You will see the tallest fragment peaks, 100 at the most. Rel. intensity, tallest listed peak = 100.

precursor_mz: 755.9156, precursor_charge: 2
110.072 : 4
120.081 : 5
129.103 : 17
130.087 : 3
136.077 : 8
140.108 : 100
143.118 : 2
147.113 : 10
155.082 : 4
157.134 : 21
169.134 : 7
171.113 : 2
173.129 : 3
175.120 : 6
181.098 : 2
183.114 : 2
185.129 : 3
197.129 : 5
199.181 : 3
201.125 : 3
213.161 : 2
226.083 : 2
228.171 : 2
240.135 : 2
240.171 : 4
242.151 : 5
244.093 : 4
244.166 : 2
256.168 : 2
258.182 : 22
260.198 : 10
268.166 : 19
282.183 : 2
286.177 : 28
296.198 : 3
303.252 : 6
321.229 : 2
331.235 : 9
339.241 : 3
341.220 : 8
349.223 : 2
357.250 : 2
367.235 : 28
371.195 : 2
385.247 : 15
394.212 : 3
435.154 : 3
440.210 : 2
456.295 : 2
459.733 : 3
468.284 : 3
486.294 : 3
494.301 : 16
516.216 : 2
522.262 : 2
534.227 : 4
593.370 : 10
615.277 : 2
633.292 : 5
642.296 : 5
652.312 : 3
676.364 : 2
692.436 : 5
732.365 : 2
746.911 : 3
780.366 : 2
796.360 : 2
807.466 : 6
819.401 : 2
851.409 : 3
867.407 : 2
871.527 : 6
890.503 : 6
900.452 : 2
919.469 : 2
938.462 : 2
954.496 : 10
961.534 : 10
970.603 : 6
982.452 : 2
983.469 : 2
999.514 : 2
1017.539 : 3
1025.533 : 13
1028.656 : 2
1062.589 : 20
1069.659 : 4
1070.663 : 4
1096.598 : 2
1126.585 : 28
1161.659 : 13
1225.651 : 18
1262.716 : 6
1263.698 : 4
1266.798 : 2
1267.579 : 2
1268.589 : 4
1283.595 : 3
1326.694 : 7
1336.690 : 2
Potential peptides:
#1 K[+56.0262]TVTAM[+15.9949]DVVYALK: 0.90
Cleavages seen: 12 of 12 | Observed mass: 1509.817 Da | Stretches of unproven order: none
Fragment assignments: y1-H2O at 129.103 | y1-NH3 at 130.087 | Imm-Y at 136.077 | y1 at 147.113 | a1 at 157.134 | internal-TV-CO at 173.129 | internal-TV-H2O at 183.114 | internal-AL at 185.129 | internal-TV at 201.125 | a2 at 258.182 | y2 at 260.198 | b2-H2O at 268.166 | b2 at 286.177 | y3 at 331.235 | a3 at 357.250 | b3-H2O at 367.235 | b3 at 385.247 | internal-TAM[+15.9949]D at 435.154 | b8++ at 459.733 | b4-H2O at 468.284 | b4 at 486.294 | y4 at 494.301 | y5 at 593.370 | y6 at 692.436 | parent-H2O++ at 746.911 | y7 at 807.466 | b7 at 819.401 | y8-CH4SO at 890.503 | b8-H2O at 900.452 | y8 at 954.496 | y9-CH4SO at 961.534 | b9-H2O at 999.514 | b9 at 1017.539 | y9 at 1025.533 | y10-CH4SO at 1062.589 | y10 at 1126.585 | y11-CH4SO at 1161.659 | y11 at 1225.651 | y12 at 1326.694

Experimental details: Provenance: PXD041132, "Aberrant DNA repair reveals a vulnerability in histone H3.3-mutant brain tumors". The origin of the sample is Homo sapiens. The sample: strain: U2OS; material: cells (histone gel bands from total extract). The digest was prepared with trypsin. The peptide ions were fragmented by HCD; the mass spectrometer was Q Exactive HF.